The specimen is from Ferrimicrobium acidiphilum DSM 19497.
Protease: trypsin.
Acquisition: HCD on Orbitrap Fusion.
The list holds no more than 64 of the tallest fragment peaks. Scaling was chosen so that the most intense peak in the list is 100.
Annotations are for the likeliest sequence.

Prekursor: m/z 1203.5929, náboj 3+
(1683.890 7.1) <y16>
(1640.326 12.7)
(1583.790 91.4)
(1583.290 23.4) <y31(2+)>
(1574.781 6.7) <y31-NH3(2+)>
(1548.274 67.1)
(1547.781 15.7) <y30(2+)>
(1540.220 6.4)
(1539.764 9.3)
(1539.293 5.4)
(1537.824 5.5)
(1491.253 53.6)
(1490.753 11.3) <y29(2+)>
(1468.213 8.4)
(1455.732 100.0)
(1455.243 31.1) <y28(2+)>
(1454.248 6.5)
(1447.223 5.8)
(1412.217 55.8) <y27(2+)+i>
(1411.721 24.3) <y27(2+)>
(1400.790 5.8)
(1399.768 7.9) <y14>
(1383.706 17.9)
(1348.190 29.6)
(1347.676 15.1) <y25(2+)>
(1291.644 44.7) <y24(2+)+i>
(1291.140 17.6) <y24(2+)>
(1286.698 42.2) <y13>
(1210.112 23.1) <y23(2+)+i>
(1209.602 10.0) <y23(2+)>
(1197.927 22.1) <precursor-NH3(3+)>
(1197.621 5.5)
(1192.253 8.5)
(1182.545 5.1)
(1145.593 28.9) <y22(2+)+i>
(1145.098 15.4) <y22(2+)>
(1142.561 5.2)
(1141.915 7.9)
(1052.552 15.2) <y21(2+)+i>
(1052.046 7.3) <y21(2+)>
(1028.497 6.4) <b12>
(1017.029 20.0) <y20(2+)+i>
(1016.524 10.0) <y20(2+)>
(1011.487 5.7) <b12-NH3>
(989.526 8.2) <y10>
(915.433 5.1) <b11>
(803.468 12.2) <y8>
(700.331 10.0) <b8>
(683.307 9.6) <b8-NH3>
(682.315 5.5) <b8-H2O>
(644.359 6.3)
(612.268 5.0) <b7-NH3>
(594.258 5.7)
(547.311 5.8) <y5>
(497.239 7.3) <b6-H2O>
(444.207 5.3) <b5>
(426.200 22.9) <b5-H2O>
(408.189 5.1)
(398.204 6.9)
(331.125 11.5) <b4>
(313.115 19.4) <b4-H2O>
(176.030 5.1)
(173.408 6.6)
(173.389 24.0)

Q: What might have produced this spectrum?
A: AN[Deamidated]GSIANASGALYEWAGGYAFHLPTVADAGKIEASK [fairly confident, 95%]

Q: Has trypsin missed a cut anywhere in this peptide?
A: 1, located after K31.

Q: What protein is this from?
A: Uncharacterized protein (FEAC_09450, A0A0D8FVC6), residues 639 to 674.

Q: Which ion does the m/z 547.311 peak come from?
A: Peak at m/z 547.311, assigned y5: the last 5 residues (IEASK), charge 1+.